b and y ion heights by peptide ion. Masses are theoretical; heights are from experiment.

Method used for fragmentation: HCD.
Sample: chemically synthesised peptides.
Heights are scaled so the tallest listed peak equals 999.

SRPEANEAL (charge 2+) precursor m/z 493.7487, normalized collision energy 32
132.102  307 [y1+]
203.139  154 [y2+]
244.140  114 [b2+]
271.140  18 [b5++]
328.162  95 [b6++]
392.683  187 [b7++]
428.201  29 [b8++]
470.236  115 [b4+]
541.273  177 [b5+]
655.316  545 [b6+]
743.357  7 [y7+]
784.358  999 [b7+]
855.396  299 [b8+]

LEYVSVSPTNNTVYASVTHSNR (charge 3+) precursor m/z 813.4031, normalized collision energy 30
175.119  50 [y1+]
243.134  999 [b2+]
257.130  6 [y4++]
289.162  44 [y2+]
307.654  9 [y5++]
376.194  159 [y3+]
400.704  14 [y7++]
406.197  577 [b3+]
436.223  18 [y8++]
505.266  69 [b4+]
513.253  167 [y4+]
517.754  32 [y9++]
567.289  13 [y10++]
592.298  65 [b5+]
614.300  283 [y5+]
617.812  10 [y11++]
674.834  16 [y12++]
691.366  19 [b6+]
713.369  85 [y6+]
731.855  64 [y13++]
778.398  21 [b7+]
782.379  65 [y14++]
800.401  277 [y7+]
830.906  638 [y15++]
871.438  304 [y8+]
874.422  522 [y16++]
923.956  71 [y17++]
967.472  235 [y18++]
1017.006  55 [y19++]
1034.501  518 [y9+]
1090.542  11 [b10+]
1098.538  37 [y20++]
1133.570  183 [y10+]
1234.617  116 [y11+]
1348.660  80 [y12+]
1462.703  39 [y13+]
1563.751  21 [y14+]
1660.804  41 [y15+]
1747.836  17 [y16+]

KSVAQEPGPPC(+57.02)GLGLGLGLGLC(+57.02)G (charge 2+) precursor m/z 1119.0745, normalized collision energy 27
216.134  25 [b2+]
236.070  499 [y2+]
315.203  69 [b3+]
349.154  69 [y3+]
386.240  57 [b4+]
406.175  133 [y4+]
514.298  145 [b5+]
519.260  140 [y5+]
576.279  400 [b11++]
576.281  400 [y6+]
643.341  999 [b6+]
661.332  27 [b13++]
689.365  128 [y7+]
689.843  59 [b14++]
740.394  63 [b7+]
746.385  363 [b15++]
746.387  363 [y8+]
774.896  123 [b16++]
797.415  227 [b8+]
831.438  175 [b17++]
859.471  78 [y9+]
859.948  280 [b18++]
894.468  69 [b9+]
916.490  493 [b19++]
916.492  493 [y10+]
945.001  304 [b20++]
991.521  61 [b10+]
1001.543  275 [b21++]
1081.558  192 [b22++]
1086.598  62 [y12+]
1151.551  71 [b11+]
1321.657  176 [b13+]
1343.681  40 [y14+]
1378.678  62 [b14+]
1440.734  135 [y15+]
1491.762  101 [b15+]
1497.755  32 [y16+]
1548.784  47 [b16+]
1594.808  112 [y17+]
1661.868  32 [b17+]

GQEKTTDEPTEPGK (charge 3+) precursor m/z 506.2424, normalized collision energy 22
186.087  288 [b2+]
301.187  234 [y3+]
314.669  999 [y6++]
380.677  134 [b7++]
445.199  322 [b8++]
493.725  87 [b9++]
531.277  95 [y5+]
601.799  138 [y11++]
628.330  759 [y6+]
657.296  194 [b12++]
666.320  481 [y12++]
760.347  165 [b7+]
889.390  346 [b8+]

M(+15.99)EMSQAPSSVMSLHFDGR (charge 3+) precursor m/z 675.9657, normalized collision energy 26
175.119  92 [y1+]
232.140  195 [y2+]
277.085  466 [b2+]
408.126  351 [b3+]
481.729  36 [y8++]
494.236  51 [y4+]
495.158  57 [b4+]
574.779  47 [y10++]
631.295  176 [y5+]
666.822  999 [y12++]
694.253  91 [b6+]
702.340  463 [y13++]
744.379  46 [y6+]
766.370  105 [y14++]
809.886  407 [y15++]
831.411  150 [y7+]
875.406  296 [y16++]
962.451  124 [y8+]
1332.636  108 [y12+]

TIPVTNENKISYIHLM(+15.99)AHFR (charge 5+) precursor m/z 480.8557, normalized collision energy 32
175.119  325 [y1+]
215.139  670 [b2+]
309.825  41 [y7+++]
322.187  234 [y2+]
395.705  186 [y6++]
459.246  202 [y3+]
464.235  674 [y7++]
511.278  53 [y12+++]
520.777  290 [y8++]
530.283  524 [y4+]
592.307  64 [y14+++]
602.308  240 [y9++]
630.321  263 [y15+++]
645.824  999 [y10++]
664.004  691 [y16+++]
677.319  414 [y5+]
697.026  219 [y17+++]
702.366  545 [y11++]
766.414  189 [y12++]
790.403  438 [y6+]
823.435  62 [y13++]
887.956  49 [y14++]
927.462  333 [y7+]
1040.546  46 [y8+]
1290.641  43 [y10+]

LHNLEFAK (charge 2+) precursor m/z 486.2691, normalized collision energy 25
147.113  220 [y1+]
218.150  64 [y2+]
251.150  581 [b2+]
365.193  20 [b3+]
365.218  70 [y3+]
413.216  21 [b7++]
429.727  999 [y7++]
607.345  127 [y5+]
721.388  663 [y6+]
754.388  33 [b6+]
825.425  72 [b7+]
858.447  39 [y7+]

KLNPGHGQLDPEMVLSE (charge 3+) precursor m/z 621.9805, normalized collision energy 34
148.060  658 [y1+]
235.092  999 [y2+]
242.186  27 [b2+]
324.185  7 [b6++]
348.177  87 [y3+]
352.696  6 [b7++]
356.229  70 [b3+]
416.725  36 [b8++]
447.245  5 [y4+]
453.282  3 [b4+]
473.267  22 [b9++]
510.303  11 [b5+]
530.780  260 [b10++]
578.285  5 [y5+]
579.307  55 [b11++]
643.828  755 [b12++]
647.362  27 [b6+]
706.330  26 [y13++]
709.348  456 [b13++]
758.882  176 [b14++]
815.424  18 [b15++]
832.442  22 [b8+]
945.526  36 [b9+]
1060.553  127 [b10+]

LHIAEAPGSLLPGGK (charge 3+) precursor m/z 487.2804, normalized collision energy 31
131.081  43 [y3++]
147.113  109 [y1+]
179.608  21 [y4++]
204.134  68 [y2+]
251.150  297 [b2+]
358.208  999 [y4+]
364.234  188 [b3+]
366.706  29 [b7++]
395.216  23 [b8++]
413.245  515 [y9++]
435.271  107 [b4+]
438.732  20 [b9++]
471.293  268 [y5+]
495.274  23 [b10++]
564.314  270 [b5+]
584.377  93 [y6+]
635.351  600 [b6+]
671.409  144 [y7+]
728.430  335 [y8+]
789.425  68 [b8+]
825.483  106 [y9+]
876.457  79 [b9+]

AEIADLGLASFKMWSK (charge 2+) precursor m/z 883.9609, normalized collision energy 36
147.113  311 [y1+]
201.087  999 [b2+]
234.145  269 [y2+]
314.171  535 [b3+]
385.208  52 [b4+]
420.224  192 [y3+]
500.235  265 [b5+]
549.294  65 [y9++]
551.265  228 [y4+]
670.341  83 [b7+]
679.360  288 [y5+]
826.428  80 [y6+]
913.460  293 [y7+]
984.497  327 [y8+]
1154.603  295 [y10+]
1267.687  275 [y11+]
1453.751  82 [y13+]

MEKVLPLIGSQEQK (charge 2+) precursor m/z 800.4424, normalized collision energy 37
147.113  55 [y1+]
261.090  200 [b2+]
275.171  113 [y2+]
389.185  219 [b3+]
404.214  54 [y3+]
488.254  692 [b4+]
500.277  31 [y9++]
532.273  81 [y4+]
601.338  240 [b5+]
619.305  142 [y5+]
670.401  9 [y12++]
676.326  438 [y6+]
698.391  10 [b6+]
789.410  266 [y7+]
811.475  27 [b7+]
902.494  77 [y8+]
999.547  999 [y9+]
1112.631  277 [y10+]
1211.699  64 [y11+]

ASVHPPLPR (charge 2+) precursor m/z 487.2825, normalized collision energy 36
159.076  18 [b2+]
175.119  28 [y1+]
241.658  13 [y4++]
258.145  2 [b3+]
272.172  54 [y2+]
290.184  125 [y5++]
358.714  46 [y6++]
385.256  16 [y3+]
395.204  66 [b4+]
451.764  2 [y8++]
482.309  184 [y4+]
492.257  7 [b5+]
579.361  999 [y5+]
702.393  6 [b7+]
716.420  80 [y6+]
815.489  12 [y7+]
902.521  2 [y8+]

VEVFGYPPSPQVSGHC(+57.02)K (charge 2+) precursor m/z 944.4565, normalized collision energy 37
147.113  40 [y1+]
229.118  742 [b2+]
307.143  195 [y2+]
328.187  158 [b3+]
444.202  137 [y3+]
456.721  135 [y8++]
500.237  29 [y9++]
501.224  129 [y4+]
532.277  52 [b5+]
548.764  27 [y10++]
588.256  286 [y5+]
597.290  309 [y11++]
687.324  169 [y6+]
912.436  468 [y8+]
999.468  219 [y9+]
1096.520  285 [y10+]
1193.573  999 [y11+]
1356.636  33 [y12+]
1413.658  37 [y13+]

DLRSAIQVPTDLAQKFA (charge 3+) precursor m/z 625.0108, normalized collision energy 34
183.113  29 [y3++]
229.118  67 [b2+]
237.123  137 [y2+]
272.148  28 [b5++]
328.690  93 [b6++]
365.218  149 [y3+]
385.219  16 [b3+]
392.719  207 [b7++]
442.253  91 [b8++]
472.251  9 [b4+]
493.277  72 [y4+]
495.766  360 [y9++]
543.289  297 [b5+]
545.301  18 [y10++]
564.314  108 [y5+]
656.373  539 [b6+]
677.398  61 [y6+]
784.431  999 [b7+]
792.425  82 [y7+]
883.500  568 [b8+]
892.489  7 [b16++]
893.473  90 [y8+]
990.525  349 [y9+]
1089.594  23 [y10+]
1196.627  24 [b11+]